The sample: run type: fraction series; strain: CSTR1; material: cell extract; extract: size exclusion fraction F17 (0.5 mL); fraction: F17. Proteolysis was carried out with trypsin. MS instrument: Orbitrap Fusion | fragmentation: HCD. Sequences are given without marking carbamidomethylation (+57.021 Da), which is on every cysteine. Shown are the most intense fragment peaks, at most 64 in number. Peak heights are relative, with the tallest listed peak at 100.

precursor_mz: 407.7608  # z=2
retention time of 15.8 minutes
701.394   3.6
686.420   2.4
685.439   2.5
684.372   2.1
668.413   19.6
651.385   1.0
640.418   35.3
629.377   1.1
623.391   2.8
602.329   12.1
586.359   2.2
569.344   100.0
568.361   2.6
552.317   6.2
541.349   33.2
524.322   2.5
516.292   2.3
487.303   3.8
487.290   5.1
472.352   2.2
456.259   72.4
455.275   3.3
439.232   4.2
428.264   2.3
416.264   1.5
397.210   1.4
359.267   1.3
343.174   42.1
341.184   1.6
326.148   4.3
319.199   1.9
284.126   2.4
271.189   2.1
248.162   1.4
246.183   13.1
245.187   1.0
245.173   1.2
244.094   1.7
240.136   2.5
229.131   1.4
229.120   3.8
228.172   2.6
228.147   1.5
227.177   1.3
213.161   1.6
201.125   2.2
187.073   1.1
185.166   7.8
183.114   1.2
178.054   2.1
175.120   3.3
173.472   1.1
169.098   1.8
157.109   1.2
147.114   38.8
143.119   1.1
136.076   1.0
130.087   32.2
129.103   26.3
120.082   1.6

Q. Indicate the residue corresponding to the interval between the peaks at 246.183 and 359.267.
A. The gap equals 113.084 and corresponds to leucine or isoleucine (L/I), which has a residue mass of 113.084.

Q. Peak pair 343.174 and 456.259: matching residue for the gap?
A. Here the gap is 113.085, a match for leucine or isoleucine (L/I) with its residue mass of 113.084.

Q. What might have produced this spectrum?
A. {"RADLLVK": "confident, 99%"}

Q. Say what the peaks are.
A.
- y1-H2O, 129.103
- y1-NH3, 130.087
- y1, 147.114
- int LV-CO, 185.166
- int AD, 187.073
- int DL-CO, 201.125
- int LV, 213.161
- int LL, 227.177
- b2, 228.147
- y2-H2O, 228.172
- int DL, 229.120
- y2, 246.183
- b3-NH3, 326.148
- b3, 343.174
- y3, 359.267
- a4, 428.264
- b4-NH3, 439.232
- b4, 456.259
- y4, 472.352
- a5, 541.349
- b5-NH3, 552.317
- b5, 569.344
- a6, 640.418
- b6-NH3, 651.385
- b6, 668.413

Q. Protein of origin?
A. Co-chaperonin GroES (groES, Q1PY42, Kuenenia stuttgartiensis), residues 55 to 61.